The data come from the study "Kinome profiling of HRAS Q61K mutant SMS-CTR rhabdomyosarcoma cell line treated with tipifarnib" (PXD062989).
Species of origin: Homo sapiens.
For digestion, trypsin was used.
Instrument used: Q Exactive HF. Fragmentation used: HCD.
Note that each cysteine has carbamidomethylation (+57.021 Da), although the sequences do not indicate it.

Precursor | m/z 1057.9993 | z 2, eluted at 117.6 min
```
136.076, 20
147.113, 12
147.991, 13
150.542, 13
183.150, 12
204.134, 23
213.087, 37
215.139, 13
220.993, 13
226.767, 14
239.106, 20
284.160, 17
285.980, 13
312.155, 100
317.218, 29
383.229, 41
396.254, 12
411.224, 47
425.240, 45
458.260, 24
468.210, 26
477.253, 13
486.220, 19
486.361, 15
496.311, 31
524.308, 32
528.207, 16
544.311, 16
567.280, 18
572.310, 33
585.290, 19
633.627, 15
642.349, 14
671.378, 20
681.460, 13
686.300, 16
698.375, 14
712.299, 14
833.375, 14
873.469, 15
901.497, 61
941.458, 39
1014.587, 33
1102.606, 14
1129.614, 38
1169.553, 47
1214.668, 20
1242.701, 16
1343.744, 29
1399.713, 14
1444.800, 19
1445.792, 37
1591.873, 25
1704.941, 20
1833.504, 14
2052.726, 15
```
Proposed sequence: ELENAEFIPMPDSPSPLSAA
ID confidence: 90%
Formula: C93H143N21O33S | Calculated monoisotopic mass: 2113.9878 Da | Precursor error: -1.8 ppm | Matched intensity: 16% | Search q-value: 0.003 | Source protein: Serine/threonine-protein kinase Nek9 (NEK9, Q8TD19) | Residues: 815-834 | Protein's organism: Homo sapiens | Measured neutral mass: 2113.984 Da | Residues the ladder does not order: E1-N4, A5-E6, P9-M10, P11-S13, P14-S15, P16-A20
Assigned peaks: 458.260 (y5) | 642.349 (y7 +PS) | 941.458 (y10 +PDS) | 1169.553 (y12 +PM) | 486.220 (b4) | 686.300 (b6 +AE) | 833.375 (b7 +F) | 468.210 (b4-18) | 215.139 (a2)